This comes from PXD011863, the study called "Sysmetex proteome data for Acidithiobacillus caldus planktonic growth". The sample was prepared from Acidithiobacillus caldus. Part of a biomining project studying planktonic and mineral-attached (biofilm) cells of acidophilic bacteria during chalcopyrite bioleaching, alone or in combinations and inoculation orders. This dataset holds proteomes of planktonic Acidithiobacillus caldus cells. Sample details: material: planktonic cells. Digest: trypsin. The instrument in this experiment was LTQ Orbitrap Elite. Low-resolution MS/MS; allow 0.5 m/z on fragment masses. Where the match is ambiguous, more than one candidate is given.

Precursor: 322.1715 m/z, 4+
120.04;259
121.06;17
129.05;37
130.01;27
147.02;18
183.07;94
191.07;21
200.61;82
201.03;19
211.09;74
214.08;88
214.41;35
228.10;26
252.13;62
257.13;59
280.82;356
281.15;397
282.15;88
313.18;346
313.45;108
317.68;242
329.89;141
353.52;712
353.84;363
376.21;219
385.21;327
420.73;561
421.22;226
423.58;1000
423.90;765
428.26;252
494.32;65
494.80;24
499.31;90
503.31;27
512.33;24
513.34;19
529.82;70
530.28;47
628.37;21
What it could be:
1. QVAFAEHAREK	99%
Mods: none; Formula: C56H88N18O17; Error: -0.5 ppm; Explained intensity: 45%; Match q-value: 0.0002; Protein: Chaperonin GroEL (groEL, A0A1E7YW66); Protein's organism: Acidithiobacillus caldus; Neutral mass: 1284.657 Da
Ion assignments: 120.04 -> immonium F, 129.05 -> y1-H2O, 147.02 -> y1, 211.09 -> b2-NH3, 228.10 -> b2, 252.13 -> y4²⁺, 280.82 -> y7³⁺, 317.68 -> precursor-H2O⁴⁺, 329.89 -> y8³⁺, 353.52 -> y9³⁺, 376.21 -> y6-H2O²⁺, 385.21 -> y6²⁺, 420.73 -> y7²⁺, 494.32 -> y8²⁺, 499.31 -> b5-H2O, 503.31 -> y4, 529.82 -> y9²⁺, 628.37 -> b6-H2O